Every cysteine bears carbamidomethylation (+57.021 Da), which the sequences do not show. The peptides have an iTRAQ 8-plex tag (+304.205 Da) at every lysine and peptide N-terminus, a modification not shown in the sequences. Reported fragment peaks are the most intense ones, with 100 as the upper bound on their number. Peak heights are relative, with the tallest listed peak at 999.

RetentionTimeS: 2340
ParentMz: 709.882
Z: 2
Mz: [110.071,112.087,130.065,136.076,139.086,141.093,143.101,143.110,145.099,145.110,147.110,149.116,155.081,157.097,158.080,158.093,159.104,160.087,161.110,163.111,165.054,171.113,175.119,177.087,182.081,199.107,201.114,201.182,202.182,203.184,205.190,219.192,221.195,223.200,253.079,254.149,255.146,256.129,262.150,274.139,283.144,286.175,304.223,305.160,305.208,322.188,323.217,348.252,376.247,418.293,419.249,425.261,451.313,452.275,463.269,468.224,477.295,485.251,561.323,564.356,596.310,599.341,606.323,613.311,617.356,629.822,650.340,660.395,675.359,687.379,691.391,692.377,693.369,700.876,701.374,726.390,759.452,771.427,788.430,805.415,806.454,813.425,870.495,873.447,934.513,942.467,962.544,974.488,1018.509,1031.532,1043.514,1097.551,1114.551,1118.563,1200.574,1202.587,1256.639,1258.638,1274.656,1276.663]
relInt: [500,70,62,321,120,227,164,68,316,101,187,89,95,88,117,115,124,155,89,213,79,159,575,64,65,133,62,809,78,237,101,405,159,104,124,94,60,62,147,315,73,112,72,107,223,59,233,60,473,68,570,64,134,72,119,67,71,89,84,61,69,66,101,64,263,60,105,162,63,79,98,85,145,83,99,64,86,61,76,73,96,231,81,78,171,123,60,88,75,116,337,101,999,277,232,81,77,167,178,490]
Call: ATESLQYFR
Reliability: high
Modified residues: only the fixed ones
Formula: C57[13C]7H99N16[15N]O19
Intensity explained: 22%
Bonds covered: 8 of 8
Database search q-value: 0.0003
From protein: Major facilitator superfamily (MFS) profile domain-containing protein (C7M84_023587, A0A423U3F0)
Protein positions: 252-260
Taxon: Penaeus vannamei
Explained peaks:
112.09: R-NH3 immonium
136.08: Y immonium
158.09: y1-NH3
175.12: y1
305.16: y2-NH3
322.19: y2
348.25: a1
376.25: b1
468.22: y3-NH3
477.30: b2
485.25: y3
613.31: y4
675.36: b4-H2O
693.37: b4
700.88: parent-H2O++
701.37: parent-NH3++
726.39: y5
806.45: b5
813.43: y6
934.51: b6
942.47: y7
1043.51: y8

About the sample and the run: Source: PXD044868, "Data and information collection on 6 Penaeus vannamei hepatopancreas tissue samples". organism=Penaeus vannamei. Sample conditions: material: hepatopancreas; treatment: white spot syndrome virus infection; time: 12 h post infection. For digestion, trypsin was used. Acquisition was done on Q Exactive HF.